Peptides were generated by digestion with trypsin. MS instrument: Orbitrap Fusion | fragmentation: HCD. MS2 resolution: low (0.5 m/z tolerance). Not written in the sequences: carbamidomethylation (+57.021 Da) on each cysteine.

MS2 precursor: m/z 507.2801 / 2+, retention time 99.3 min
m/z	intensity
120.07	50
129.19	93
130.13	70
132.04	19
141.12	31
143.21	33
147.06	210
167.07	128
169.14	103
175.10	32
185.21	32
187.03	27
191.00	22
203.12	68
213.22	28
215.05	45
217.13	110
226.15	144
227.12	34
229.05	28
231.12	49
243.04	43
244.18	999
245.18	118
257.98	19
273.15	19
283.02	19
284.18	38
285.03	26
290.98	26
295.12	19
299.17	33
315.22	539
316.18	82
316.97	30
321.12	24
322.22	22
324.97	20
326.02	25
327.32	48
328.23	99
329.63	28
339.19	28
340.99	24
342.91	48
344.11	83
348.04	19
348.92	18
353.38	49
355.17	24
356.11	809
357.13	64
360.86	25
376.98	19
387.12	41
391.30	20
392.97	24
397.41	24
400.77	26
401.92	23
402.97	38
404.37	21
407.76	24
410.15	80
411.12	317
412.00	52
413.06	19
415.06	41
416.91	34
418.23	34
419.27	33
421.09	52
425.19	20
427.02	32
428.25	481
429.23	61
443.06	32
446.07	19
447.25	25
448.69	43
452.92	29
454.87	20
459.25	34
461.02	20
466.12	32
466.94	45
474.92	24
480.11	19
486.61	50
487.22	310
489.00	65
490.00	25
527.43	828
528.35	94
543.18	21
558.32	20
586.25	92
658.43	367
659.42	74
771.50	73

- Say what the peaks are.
  147.06: y1, 244.18: y2, 315.22: y3, 428.25: y4, 527.43: y5, 658.43: y6, 771.50: y7, 243.04: b2, 356.11: b3, 487.22: b4, 586.25: b5, 129.19: y1-H2O, 339.19: b3-NH3, 328.23: a3, 226.15: y2-H2O or b2-NH3, 357.13: b3 M+1, 429.23: y4 M+1, 528.35: y5 M+1, 659.42: y6 M+1

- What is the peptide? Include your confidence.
  [Gln->pyro-Glu]-QMLMVLAPK
How sure: almost certain, 99%

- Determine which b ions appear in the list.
  b2, b3, b4 and b5.

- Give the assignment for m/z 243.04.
  That's b2 at m/z 243.04, in other words the first 2 residues (QM), charge 1+.

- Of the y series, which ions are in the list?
  y1, y2, y3, y4, y5, y6 and y7.